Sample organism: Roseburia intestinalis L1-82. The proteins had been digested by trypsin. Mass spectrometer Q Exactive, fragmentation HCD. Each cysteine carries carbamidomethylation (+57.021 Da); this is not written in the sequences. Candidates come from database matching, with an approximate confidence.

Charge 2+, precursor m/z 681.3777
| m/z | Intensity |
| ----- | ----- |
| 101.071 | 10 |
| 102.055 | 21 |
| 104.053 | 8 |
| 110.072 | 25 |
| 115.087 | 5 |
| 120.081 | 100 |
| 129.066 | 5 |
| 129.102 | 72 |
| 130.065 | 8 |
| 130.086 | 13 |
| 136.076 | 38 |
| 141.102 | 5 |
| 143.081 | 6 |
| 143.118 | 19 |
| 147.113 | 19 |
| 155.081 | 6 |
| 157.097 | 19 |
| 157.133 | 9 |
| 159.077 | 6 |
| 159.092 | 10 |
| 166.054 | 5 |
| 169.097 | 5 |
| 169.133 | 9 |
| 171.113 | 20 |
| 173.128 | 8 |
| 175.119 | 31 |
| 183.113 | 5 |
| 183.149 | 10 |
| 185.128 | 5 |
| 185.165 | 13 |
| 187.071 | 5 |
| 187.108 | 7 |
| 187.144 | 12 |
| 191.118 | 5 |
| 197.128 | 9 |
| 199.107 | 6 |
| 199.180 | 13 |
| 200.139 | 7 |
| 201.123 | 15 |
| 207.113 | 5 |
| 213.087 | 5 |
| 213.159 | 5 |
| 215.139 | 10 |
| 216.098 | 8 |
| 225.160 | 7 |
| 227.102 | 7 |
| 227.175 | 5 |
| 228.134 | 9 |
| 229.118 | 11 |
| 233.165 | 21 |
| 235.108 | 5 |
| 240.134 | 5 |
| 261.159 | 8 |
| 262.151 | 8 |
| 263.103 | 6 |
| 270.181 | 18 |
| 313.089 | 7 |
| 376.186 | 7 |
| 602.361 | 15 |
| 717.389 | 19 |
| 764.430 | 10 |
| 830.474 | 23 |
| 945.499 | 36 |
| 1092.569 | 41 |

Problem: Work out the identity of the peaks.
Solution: y1+ +R 175.119, y5+ 602.361, y6+ +D 717.389, y7+ +I 830.474, y8+ +D 945.499, y9+ +F 1092.569, b2+ +GV 157.097, b3+ +I 270.181, a2+ 129.102, int. VI-CO 185.165, int. TL-CO 187.144, int. TL-H2O 197.128, int. DI-CO 201.123, int. VI 213.159, int. TL 215.139, int. NT 216.098, int. DI 229.118, int. IF-CO 233.165, int. FD-CO 235.108, int. IF 261.159, int. FD 263.103, int. IFD 376.186, Imm-F 120.081

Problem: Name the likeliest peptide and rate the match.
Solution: GVIFDIDNTLVR, near certain, 99%

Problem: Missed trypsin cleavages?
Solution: No missed sites.